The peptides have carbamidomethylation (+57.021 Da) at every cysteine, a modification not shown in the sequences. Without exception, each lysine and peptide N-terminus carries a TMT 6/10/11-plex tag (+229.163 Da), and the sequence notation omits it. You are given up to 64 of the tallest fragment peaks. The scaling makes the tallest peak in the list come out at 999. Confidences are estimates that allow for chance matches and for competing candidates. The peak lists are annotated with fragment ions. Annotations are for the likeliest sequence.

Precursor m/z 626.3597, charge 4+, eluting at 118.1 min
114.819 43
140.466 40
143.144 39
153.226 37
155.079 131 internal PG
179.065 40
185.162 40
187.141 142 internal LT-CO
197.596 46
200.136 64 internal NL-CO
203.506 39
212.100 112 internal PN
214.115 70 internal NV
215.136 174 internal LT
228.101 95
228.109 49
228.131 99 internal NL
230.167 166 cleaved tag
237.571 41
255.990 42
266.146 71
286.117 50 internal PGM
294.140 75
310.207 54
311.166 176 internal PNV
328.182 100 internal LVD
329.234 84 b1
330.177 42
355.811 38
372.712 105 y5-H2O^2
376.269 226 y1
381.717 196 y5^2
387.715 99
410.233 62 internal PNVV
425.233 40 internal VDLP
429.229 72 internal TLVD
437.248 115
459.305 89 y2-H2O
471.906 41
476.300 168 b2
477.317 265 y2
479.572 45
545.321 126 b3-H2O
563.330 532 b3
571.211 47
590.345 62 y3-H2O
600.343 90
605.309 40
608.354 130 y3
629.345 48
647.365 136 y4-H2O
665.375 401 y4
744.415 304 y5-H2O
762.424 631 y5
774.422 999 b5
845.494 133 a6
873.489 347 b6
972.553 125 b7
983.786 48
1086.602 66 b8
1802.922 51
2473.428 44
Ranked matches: {"VFSPNVVNLTLVDLPGMTK": "99%"}
Mods: only the fixed ones
Elemental formula: C109[13C]8H194N24[15N]2O31S
Calculated monoisotopic mass: 2501.4333 Da
Precursor mass error: -9.4 ppm
Explained intensity: 81%
Cleavages seen: 12 of 18
From protein: Dynamin-1-like protein (Dnm1l, Q8K1M6)
Precursor neutral mass: 2501.410 Da
Order not shown by the fragments: P4-N5, L9-L14

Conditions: Sampled organism(s): Mus musculus. Experimental condition: run type: fraction series; material: striatum; mixed conditions: vehicle + L-dopa and sitagliptin + L-dopa; fraction: fraction 07. Proteins were subjected to digestion with trypsin. Which instrument and fragmentation? Orbitrap Exploris 240 and HCD.